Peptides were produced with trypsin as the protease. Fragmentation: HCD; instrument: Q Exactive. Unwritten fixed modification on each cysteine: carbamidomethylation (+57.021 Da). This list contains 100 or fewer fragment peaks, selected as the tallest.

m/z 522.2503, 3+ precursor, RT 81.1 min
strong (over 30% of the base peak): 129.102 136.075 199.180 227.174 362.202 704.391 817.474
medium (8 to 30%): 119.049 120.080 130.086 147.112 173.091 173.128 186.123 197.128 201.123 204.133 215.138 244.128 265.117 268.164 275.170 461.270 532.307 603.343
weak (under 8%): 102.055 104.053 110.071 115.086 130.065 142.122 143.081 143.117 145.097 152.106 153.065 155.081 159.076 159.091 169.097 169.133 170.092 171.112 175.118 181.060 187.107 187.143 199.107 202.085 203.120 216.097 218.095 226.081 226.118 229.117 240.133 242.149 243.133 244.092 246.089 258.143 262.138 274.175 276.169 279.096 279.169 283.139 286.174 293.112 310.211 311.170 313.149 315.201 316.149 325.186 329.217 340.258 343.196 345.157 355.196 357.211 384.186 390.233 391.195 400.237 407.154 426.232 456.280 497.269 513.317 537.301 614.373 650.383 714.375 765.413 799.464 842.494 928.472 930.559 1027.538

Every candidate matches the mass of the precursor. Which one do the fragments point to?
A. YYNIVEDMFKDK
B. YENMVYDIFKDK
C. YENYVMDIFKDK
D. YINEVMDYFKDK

It's B: YENMVYDIFKDK. Matched fragment ions of the b and y series: 4 for A, 10 for B, 8 for C and 5 for D.

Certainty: 0.99
Identified fragments:
imm. E	102.055
imm. M	104.053
imm. F	120.080
y1-H2O	129.102
y1-NH3	130.086
imm. Y	136.075
y1	147.112
y3-NH3++	187.107
y2-H2O	244.128
y2	262.138
a2	265.117
b2	293.112
internal-NMV	345.157
y3	390.233
internal-FKD	391.195
b3	407.154
y4	537.301
y5	650.383
y6	765.413
y7	928.472
y8	1027.538
Probably mixed in: LLLTAAVSAGK [z=2] - y2 204.133, b2 227.174, y3 275.170, b3 340.258, y4 362.202, y5 461.270, y6 532.307, y7 603.343, y8 704.391, y9 817.474, y10 930.559